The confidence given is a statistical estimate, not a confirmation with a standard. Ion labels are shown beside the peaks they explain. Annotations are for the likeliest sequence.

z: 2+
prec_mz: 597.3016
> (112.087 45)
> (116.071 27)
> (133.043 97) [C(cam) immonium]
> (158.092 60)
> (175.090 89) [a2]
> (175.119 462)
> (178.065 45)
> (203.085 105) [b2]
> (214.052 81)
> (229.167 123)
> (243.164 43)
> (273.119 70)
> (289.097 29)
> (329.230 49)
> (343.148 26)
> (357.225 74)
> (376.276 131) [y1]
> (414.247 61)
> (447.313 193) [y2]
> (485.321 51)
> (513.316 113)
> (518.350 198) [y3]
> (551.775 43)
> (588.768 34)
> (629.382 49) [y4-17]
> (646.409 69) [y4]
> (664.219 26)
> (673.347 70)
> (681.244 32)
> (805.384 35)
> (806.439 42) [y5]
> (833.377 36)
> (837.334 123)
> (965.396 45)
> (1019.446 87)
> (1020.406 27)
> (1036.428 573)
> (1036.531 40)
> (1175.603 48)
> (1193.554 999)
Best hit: AMANC(cam)QAAK(tmt)
P(correct): 0.99
PTMs: carbamidomethylation on C5 and a TMT 6/10/11-plex tag on K9 | Elemental formula: C45[13C]4H85N14[15N]O15S2 | Intensity explained: 21% | Bonds covered: 6 of 8 | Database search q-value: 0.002 | Protein: Fructose-bisphosphate aldolase B (ALDOB, P05062) | Species: Homo sapiens | Observed mass: 1192.589 Da | Residues whose order the peaks leave open: A1-M2, A3-N4

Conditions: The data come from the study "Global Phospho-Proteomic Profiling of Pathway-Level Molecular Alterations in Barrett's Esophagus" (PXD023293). Sampled organism(s): Homo sapiens. The sample: material: esophageal biopsy; multiplexed: Barrett's esophagus, paired adjacent normal and non-Barrett's control biopsies. The protein sample was treated with trypsin for digestion. These spectra were measured on Q Exactive HF-X. The software merged each recognised isotope cluster into one peak at charge 1.